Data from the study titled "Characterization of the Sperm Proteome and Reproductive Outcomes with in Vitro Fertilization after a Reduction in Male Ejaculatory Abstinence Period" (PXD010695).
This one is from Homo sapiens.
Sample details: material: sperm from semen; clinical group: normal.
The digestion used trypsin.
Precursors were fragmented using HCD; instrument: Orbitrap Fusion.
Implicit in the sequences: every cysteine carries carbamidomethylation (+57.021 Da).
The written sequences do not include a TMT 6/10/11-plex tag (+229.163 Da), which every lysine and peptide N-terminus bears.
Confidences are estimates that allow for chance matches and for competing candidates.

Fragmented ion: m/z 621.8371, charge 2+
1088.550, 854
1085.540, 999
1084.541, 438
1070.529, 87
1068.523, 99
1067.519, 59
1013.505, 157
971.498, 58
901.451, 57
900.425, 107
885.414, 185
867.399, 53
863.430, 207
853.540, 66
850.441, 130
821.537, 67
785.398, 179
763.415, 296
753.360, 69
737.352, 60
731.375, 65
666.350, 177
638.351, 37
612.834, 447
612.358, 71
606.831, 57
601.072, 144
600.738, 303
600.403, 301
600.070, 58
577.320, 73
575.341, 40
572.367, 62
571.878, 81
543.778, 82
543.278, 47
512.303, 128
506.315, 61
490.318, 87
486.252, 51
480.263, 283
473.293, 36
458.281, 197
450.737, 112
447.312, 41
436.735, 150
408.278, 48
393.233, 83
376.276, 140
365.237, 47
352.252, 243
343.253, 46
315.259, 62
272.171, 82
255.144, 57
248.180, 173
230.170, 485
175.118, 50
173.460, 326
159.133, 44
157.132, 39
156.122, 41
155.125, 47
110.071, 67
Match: YICPHAPR
Est. probability: 0.99
Modified residues: only the fixed ones
Chemical formula: C53[13C]4H88N15[15N]O13S
Theoretical neutral mass: 1241.6542 Da
Precursor mass error: +4.4 ppm
Matched intensity: 28%
Backbone bonds with an ion: 7 of 7
Organism: Homo sapiens
Order taken from the database: none
Labelled peaks: 110.07 is Imm-H, 175.12 is y1, 230.17 is whole tag, 255.14 is y2-NH3, 272.17 is y2, 365.24 is a1, 393.23 is b1, 450.74 is b5++, 480.26 is y4, 486.25 is b6++, 506.32 is b2, 577.32 is y5, 612.83 is precursor-H2O++, 638.35 is a3, 666.35 is b3, 737.35 is y6, 763.42 is b4, 850.44 is y7, 971.50 is b6